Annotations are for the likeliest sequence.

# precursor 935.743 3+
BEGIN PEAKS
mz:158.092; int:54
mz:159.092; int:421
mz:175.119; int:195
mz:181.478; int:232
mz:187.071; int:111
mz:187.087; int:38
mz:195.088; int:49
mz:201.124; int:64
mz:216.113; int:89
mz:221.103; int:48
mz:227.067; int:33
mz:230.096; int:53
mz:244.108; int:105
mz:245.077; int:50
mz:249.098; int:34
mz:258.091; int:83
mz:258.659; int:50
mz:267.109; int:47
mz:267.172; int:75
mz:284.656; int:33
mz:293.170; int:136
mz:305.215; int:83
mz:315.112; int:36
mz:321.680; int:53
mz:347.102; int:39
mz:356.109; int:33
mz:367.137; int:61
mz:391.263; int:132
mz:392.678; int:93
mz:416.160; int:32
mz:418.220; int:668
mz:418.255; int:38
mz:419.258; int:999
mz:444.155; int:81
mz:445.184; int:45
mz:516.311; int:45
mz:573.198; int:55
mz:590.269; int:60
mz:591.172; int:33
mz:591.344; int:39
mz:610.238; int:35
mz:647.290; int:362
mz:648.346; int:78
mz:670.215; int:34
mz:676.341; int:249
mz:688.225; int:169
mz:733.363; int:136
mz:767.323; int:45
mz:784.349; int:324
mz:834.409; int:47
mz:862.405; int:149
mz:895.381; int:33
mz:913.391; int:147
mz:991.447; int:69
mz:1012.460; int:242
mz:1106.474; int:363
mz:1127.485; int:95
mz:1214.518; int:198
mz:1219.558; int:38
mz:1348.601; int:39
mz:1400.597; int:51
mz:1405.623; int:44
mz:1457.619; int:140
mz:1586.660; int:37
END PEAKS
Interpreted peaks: 158.092 -> y1-NH3, 159.092 -> W immonium, 175.119 -> y1, 187.071 -> int GE, 195.088 -> int HG, 216.113 -> int GW-CO, 227.067 -> int ED-H2O, 230.096 -> int PC[+57.0215]-CO, 244.108 -> int GW, 245.077 -> int ED, 249.098 -> int EH-H2O, 258.091 -> int PC[+57.0215], 267.109 -> int EH, 305.215 -> intact tag, 315.112 -> int PC[+57.0215]G, 347.102 -> int C[+57.0215]GE, 367.137 -> int HGGD, 391.263 -> a1, 392.678 -> y7^2+, 416.160 -> int GDGW, 418.220 -> y3, 419.258 -> b1, 444.155 -> int PC[+57.0215]GE, 516.311 -> b2, 573.198 -> int PC[+57.0215]GEE, 590.269 -> y5, 647.290 -> y6, 648.346 -> a3, 676.341 -> b3, 688.225 -> int PC[+57.0215]GEED, 733.363 -> b4, 767.323 -> y7-NH3, 784.349 -> y7, 834.409 -> a5, 862.405 -> b5, 895.381 -> y8-H2O, 913.391 -> y8, 991.447 -> b6, 1012.460 -> y9, 1106.474 -> b7, 1127.485 -> y10, 1214.518 -> y11, 1219.558 -> b8, 1348.601 -> b9, 1400.597 -> y12, 1405.623 -> b10, 1457.619 -> y13, 1586.660 -> y14
Call: [+304.2071]-NPC[+57.0215]GEEDLEGWSDVEHGGDGWR
Posterior probability: 99%
Alternatives: none
Mods: a TMTpro tag on the N-terminus and carbamidomethylation on C3
Elemental formula: C112[13C]7H170N32[15N]2O43S
Calculated monoisotopic mass: 2804.2057 Da
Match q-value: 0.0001
Protein: F-box only protein 2 (Fbxo2, Q80UW2)
Location: 130-151
Organism: Mus musculus
Precursor neutral mass: 2804.207 Da

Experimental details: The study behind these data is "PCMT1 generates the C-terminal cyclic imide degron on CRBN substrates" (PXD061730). The study's record names Homo sapiens and Mus musculus. The sample: run type: fraction series; material: hippocampus; tmt channels: wild type and Crbn knockout mice (4 each); fraction: 7. Cleavage enzyme: trypsin. Instrument: Orbitrap Eclipse, HCD.